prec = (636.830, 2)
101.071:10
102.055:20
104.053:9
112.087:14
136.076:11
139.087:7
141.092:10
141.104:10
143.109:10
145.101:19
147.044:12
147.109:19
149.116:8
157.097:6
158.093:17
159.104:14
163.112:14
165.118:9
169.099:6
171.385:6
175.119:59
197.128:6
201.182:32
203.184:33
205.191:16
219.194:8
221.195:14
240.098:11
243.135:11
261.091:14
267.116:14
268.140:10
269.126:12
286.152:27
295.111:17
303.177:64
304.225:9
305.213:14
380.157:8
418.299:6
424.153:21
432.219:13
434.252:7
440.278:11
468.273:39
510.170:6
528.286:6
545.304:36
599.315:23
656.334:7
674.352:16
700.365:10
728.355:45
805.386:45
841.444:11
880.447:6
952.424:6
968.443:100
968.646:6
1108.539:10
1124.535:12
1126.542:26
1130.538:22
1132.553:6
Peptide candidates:
- [iTRAQ8plex]-YMELEQR - 0.99
PTMs: an iTRAQ 8-plex tag on the N-terminus | Chemical formula: C48[13C]7H89N14[15N]O17S | Calculated mass: 1271.6487 Da | Matched intensity: 48% | Residues the ladder does not order: none
Assignments: 175.119 y(1), 303.177 y(2), 432.219 y(3), 545.304 y(4), 674.352 y(5), 805.386 y(6), 468.273 b(1), 599.315 b(2), 728.355 b(3), 841.444 b(4), 158.093 y(1)-NH3, 286.152 y(2)-NH3, 656.334 y(5)-H2O, 440.278 a(1), 700.365 a(3), 243.135 internal EL, 261.091 internal ME, 101.071 immonium Q, 102.055 immonium E, 104.053 immonium M, 112.087 immonium R-NH3, 136.076 immonium Y, 305.213 whole tag

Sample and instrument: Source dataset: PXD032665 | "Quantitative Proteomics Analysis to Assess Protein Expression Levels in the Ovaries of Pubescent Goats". The sample is from Capra hircus. Recorded for this sample: strain: Anhui white goat; material: ovary; itraq mix: prepubertal and pubertal ovaries. Digested with trypsin. Instrument: Q Exactive HF.